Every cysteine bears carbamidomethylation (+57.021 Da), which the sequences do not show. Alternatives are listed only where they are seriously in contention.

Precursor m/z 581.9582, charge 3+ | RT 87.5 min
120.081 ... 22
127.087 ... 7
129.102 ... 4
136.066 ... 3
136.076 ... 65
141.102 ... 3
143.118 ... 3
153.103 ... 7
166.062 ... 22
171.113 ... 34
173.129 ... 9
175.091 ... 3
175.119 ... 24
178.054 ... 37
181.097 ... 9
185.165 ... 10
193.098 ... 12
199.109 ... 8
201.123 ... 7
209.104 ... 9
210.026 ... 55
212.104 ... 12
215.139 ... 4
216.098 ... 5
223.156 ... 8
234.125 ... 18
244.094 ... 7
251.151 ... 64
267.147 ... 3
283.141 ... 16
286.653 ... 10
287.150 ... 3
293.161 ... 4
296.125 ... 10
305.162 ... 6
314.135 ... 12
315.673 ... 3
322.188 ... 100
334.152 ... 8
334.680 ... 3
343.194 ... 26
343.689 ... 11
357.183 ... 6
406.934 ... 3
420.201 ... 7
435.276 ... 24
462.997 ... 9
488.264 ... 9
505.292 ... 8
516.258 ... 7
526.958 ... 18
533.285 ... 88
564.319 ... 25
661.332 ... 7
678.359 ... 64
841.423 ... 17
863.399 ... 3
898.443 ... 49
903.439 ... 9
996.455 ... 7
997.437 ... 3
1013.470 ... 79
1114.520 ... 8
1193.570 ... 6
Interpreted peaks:
120.081 Imm-F
136.076 Imm-Y
171.113 PT-CO internal
175.119 y(1)+
181.097 PT-H2O internal
199.109 PT internal
209.104 HA internal
212.104 PN internal
216.098 NE-CO internal
223.156 a(2)+
244.094 NE internal
251.151 b(2)+
267.147 b(5)++
283.141 APN internal
296.125 PTD-H2O internal
305.162 y(2)-NH3+
314.135 PTD internal
315.673 b(6)++
322.188 b(3)+
420.201 HAPN internal
435.276 y(3)+
505.292 a(5)+
516.258 b(5)-NH3+
533.285 b(5)+
564.319 y(4)+
661.332 y(5)-NH3+
678.359 y(5)+
841.423 y(6)+
898.443 y(7)+
903.439 b(9)+
1013.470 y(8)+
1114.520 y(9)+
1193.570 y(10)-H2O+
Best candidate: IHAPNPTDGYNEIFR (0.99)
Mods: none
Theoretical neutral mass: 1742.8376 Da
Mass error: +8.7 ppm
Explained intensity: 72%
Bonds covered: 11 of 14
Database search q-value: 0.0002
Protein: Uncharacterized protein (NEMVEDRAFT_v1g243058, A7S5T2)
Location: 182-196
Protein's organism: Nematostella vectensis
Neutral mass: 1742.853 Da
Residues the ladder does not order: I1-H2, P4-N5, I13-F14

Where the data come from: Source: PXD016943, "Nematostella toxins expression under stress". The sample was sourced from Nematostella vectensis. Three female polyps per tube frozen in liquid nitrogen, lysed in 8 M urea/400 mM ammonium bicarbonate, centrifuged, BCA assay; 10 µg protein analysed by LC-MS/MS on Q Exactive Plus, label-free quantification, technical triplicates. Sample conditions: material: whole polyps (3 females pooled); strain: North Carolina population; treatment: control (20 °C, normal conditions). Enzyme: trypsin. Fragmentation by HCD.